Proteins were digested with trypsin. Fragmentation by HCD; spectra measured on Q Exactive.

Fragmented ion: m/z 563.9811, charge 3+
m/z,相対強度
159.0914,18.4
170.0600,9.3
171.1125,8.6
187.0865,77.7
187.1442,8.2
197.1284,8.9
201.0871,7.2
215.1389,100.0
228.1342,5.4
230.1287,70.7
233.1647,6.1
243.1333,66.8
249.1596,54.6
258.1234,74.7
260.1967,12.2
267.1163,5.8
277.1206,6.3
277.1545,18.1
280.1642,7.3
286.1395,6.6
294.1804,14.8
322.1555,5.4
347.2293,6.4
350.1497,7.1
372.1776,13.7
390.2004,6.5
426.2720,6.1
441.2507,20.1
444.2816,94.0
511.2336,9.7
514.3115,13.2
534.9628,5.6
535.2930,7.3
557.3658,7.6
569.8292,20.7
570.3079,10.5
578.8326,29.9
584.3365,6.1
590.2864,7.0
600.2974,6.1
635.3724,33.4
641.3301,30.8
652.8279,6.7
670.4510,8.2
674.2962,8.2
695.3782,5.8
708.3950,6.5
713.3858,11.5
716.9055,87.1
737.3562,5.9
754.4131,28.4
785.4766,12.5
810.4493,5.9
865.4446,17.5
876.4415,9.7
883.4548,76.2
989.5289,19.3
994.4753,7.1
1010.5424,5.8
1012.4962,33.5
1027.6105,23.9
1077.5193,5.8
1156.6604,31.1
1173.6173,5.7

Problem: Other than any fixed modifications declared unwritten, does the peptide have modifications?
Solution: Negative.

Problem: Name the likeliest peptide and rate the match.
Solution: AWYIEGGKDLIPSLK (very strong)

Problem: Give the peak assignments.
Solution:
m/z 215.1389: int IE-CO
m/z 444.2816: y4
m/z 716.9055: y13++
m/z 258.1234: b2
m/z 230.1287: a2
m/z 243.1333: int IE
m/z 249.1596: int YI-CO
m/z 635.3724: y12++
m/z 1156.6604: y11
m/z 578.8326: y11++
m/z 1027.6105: y10
m/z 569.8292: y11-H2O++
m/z 159.0914: immonium W
m/z 277.1545: int YI
m/z 514.3115: y10++
m/z 785.4766: y7
m/z 260.1967: y2
m/z 670.4510: y6
m/z 557.3658: y5
m/z 350.1497: int WY
m/z 708.3950: y13-NH3++
m/z 347.2293: y3
m/z 426.2720: y4-H2O
m/z 322.1555: int WY-CO

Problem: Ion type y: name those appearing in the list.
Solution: y2, y3, y4, y5, y6, y7, y10, y11, y12 and y13.

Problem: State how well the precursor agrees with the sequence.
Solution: +4.6 ppm, based on a calculated m/z of 563.9785.

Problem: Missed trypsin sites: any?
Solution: 1 altogether: after K8.